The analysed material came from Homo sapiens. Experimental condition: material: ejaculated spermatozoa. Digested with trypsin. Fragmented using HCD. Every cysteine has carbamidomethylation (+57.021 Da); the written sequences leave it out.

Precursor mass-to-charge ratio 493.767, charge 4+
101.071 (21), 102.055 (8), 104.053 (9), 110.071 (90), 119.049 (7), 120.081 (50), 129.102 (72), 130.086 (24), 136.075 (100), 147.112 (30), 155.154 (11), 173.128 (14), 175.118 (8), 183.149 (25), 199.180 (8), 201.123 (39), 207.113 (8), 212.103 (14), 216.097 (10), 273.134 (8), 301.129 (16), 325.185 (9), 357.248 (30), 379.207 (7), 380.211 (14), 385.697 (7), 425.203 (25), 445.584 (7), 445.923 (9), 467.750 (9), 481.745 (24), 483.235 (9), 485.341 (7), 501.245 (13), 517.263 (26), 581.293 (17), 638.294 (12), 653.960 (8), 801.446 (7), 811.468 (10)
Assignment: HYTVHPNLAQYYKPLK
Estimated probability: 0.99
PTMs: none
Explained intensity: 75%
Bond coverage: 10 of 15
Protein's organism: Homo sapiens
Observed mass: 1971.039 Da
Order taken from the database: H1-Y2, T3-V4, P6-N7, P14-L15
Peak identities: [(101.07, "Imm-Q"), (110.07, "Imm-H"), (129.10, "y1-H2O"), (130.09, "y1-NH3"), (136.08, "Imm-Y"), (147.11, "y1"), (173.13, "internal TV-CO"), (201.12, "internal TV"), (212.10, "internal PN"), (273.13, "a2"), (301.13, "b2"), (325.19, "internal PNL"), (357.25, "y3"), (425.20, "b7 2+"), (445.58, "y11 3+"), (445.92, "y11 3+ isotope"), (481.75, "b8 2+"), (483.24, "b4-H2O"), (485.34, "y4"), (501.25, "b4"), (517.26, "b9 2+"), (581.29, "b10 2+"), (811.47, "y6")]